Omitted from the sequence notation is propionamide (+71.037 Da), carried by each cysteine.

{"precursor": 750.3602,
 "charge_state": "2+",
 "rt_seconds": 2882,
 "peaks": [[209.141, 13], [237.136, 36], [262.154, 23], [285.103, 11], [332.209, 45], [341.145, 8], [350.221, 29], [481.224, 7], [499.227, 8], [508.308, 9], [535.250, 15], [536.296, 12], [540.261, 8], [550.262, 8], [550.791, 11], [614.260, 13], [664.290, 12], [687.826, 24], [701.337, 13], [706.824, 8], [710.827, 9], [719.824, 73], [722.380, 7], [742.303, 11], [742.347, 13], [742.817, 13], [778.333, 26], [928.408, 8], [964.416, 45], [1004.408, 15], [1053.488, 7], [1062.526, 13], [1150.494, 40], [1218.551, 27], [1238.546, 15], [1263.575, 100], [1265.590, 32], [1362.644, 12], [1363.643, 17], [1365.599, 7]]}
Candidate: HVLWWNESADSR
Confidence in the match: almost certain, 99%
Competing matches: none
Modifications: none | Calculated mass: 1498.6953 Da | Mass error: +7.0 ppm | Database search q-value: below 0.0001
Assigned peaks: 262.15 is y2, 535.25 is y5, 664.29 is y6, 778.33 is y7, 964.42 is y8, 1150.49 is y9, 1263.58 is y10, 1362.64 is y11, 237.14 is b2, 350.22 is b3, 536.30 is b4, 722.38 is b5, 1238.55 is b10, 332.21 is b3-H2O, 209.14 is a2, 508.31 is a4, 1363.64 is y11 13C

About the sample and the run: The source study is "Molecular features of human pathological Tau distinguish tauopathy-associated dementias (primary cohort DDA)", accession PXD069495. The material is from Homo sapiens. Sample conditions: material: cerebral cortex; clinical group: chronic traumatic encephalopathy; extract: sarkosyl-insoluble fraction. enzyme=trypsin. Source instrument: timsTOF Pro.